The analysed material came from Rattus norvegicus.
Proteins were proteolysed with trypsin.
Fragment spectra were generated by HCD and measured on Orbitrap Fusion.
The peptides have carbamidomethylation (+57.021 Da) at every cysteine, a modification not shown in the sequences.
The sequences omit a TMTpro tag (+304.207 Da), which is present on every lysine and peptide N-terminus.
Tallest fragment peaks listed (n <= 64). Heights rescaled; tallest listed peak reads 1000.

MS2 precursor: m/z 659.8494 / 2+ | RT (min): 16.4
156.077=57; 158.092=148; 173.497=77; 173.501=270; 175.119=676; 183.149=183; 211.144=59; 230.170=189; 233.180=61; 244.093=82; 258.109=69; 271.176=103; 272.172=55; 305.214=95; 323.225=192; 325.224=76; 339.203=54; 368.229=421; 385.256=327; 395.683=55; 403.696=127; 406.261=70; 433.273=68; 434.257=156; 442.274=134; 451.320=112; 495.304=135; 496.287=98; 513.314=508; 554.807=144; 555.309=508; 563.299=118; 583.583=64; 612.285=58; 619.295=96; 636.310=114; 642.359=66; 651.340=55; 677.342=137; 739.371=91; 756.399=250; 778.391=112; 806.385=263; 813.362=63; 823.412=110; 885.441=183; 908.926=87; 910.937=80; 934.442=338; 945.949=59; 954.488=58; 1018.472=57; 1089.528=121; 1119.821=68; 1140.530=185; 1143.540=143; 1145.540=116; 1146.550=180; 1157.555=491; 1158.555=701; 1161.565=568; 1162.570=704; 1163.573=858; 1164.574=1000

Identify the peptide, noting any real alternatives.
EENEQPLR
Posterior probability: 0.99

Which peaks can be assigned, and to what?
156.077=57 none; 158.092=148 y1-NH3; 173.497=77 none; 173.501=270 none; 175.119=676 y1; 183.149=183 none; 211.144=59 none; 230.170=189 none; 233.180=61 none; 244.093=82 none; 258.109=69 none; 271.176=103 y2-NH3; 272.172=55 none; 305.214=95 cleaved tag; 323.225=192 none; 325.224=76 none; 339.203=54 QPL internal; 368.229=421 y3-NH3; 385.256=327 y3; 395.683=55 none; 403.696=127 none; 406.261=70 a1; 433.273=68 none; 434.257=156 b1; 442.274=134 none; 451.320=112 none; 495.304=135 y4-H2O; 496.287=98 y4-NH3; 513.314=508 y4; 554.807=144 none; 555.309=508 none; 563.299=118 b2; 583.583=64 none; 612.285=58 none; 619.295=96 none; 636.310=114 none; 642.359=66 y5; 651.340=55 parent-NH3++; 677.342=137 b3; 739.371=91 y6-NH3; 756.399=250 y6; 778.391=112 a4; 806.385=263 b4; 813.362=63 none; 823.412=110 none; 885.441=183 y7; 908.926=87 none; 910.937=80 none; 934.442=338 b5; 945.949=59 none; 954.488=58 none; 1018.472=57 none; 1089.528=121 none; 1119.821=68 none; 1140.530=185 none; 1143.540=143 none; 1145.540=116 none; 1146.550=180 none; 1157.555=491 none; 1158.555=701 none; 1161.565=568 none; 1162.570=704 none; 1163.573=858 none; 1164.574=1000 none

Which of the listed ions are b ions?
b1, b2, b3, b4 and b5.

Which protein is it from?
SOS Ras/Rho guanine nucleotide exchange factor 2 (Sos2, A0ABK0M1M3), residues 662 to 669.